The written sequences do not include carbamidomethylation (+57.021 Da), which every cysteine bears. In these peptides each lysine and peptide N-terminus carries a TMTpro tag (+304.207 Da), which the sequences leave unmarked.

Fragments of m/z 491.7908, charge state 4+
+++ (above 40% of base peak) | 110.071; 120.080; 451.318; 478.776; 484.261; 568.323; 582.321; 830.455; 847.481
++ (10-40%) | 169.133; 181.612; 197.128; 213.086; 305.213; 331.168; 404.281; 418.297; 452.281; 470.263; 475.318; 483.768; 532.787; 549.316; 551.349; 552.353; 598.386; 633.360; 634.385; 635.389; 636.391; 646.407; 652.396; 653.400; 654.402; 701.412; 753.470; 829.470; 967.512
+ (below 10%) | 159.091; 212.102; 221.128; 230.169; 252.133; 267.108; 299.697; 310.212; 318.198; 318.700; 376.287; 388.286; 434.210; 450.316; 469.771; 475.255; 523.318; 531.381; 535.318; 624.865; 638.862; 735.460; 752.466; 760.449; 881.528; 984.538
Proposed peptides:
1. LLDNSHLPATFK, 99%
Modified residues: only the fixed ones
Chemical formula: C78[13C]14H148N18[15N]4O24
Explained intensity: 47%
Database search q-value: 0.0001
Protein match: Retinoic acid-induced protein 1 (RAI1, Q7Z5J4)
Location: 1177-1188
Labelled peaks: [(110.071, "immonium H"), (120.080, "immonium F"), (299.697, "y2^2"), (305.213, "whole tag"), (418.297, "b1"), (451.318, "y1"), (483.768, "b6-H2O^2"), (484.261, "b6-NH3^2"), (531.381, "b2"), (549.316, "b7^2"), (598.386, "y2"), (633.360, "b9^2"), (646.407, "b3"), (752.466, "y4-H2O"), (760.449, "b4"), (829.470, "b5-H2O"), (830.455, "b5-NH3"), (847.481, "b5"), (967.512, "b6-NH3"), (984.538, "b6")]

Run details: The sample was sourced from Homo sapiens. Sample details: material: Merkel cell carcinoma cells. Enzymatic digestion was performed using trypsin. For these measurements the instrument was Orbitrap Eclipse and fragmentation was done by HCD.